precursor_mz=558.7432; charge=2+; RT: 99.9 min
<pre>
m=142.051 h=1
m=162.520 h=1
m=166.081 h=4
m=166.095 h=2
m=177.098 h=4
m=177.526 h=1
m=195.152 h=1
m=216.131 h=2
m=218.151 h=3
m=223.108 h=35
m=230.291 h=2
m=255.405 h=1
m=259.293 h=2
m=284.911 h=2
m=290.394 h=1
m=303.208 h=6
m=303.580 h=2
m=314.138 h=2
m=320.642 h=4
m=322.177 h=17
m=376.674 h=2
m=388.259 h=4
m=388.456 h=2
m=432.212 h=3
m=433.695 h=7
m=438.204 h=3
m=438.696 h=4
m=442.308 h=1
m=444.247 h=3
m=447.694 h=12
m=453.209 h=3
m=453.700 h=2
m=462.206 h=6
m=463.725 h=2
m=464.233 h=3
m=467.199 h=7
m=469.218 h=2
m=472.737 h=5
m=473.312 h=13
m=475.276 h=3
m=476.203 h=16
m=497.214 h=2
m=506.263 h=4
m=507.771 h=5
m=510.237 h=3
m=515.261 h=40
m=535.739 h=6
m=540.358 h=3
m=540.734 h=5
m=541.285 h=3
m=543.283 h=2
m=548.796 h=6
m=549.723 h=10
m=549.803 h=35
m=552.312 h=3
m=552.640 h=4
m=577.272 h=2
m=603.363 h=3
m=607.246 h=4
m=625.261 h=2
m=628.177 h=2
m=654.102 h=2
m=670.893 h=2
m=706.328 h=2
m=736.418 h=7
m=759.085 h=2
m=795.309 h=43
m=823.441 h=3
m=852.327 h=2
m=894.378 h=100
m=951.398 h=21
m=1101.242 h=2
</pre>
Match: GDRYDGMVGF
Confidence: very high
PTMs: none; Precursor mass error: +1.1 ppm; Cleavages seen: 5 of 9; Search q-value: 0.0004; Protein: Heterogeneous nuclear ribonucleoprotein K (HNRNPK, P61978); Position in protein: 330-339; Taxon: Homo sapiens; Residues the ladder does not order: G1-Y4, G6-M7
What each peak is:
894.378 b8
795.309 b7
223.108 y2
951.398 b9
322.177 y3
476.203 b9(2+)
447.694 b8(2+)
467.199 b9-H2O(2+)
607.246 b5
510.237 y5
625.261 y6

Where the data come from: The biological source of the sample is Homo sapiens. Recorded for this sample: material: peripheral blood mononuclear cells; clinical group: acute myeloid leukemia; extract: HLA-bound peptides (immunoprecipitation). No protease was added before measurement. Method used for fragmentation: CID.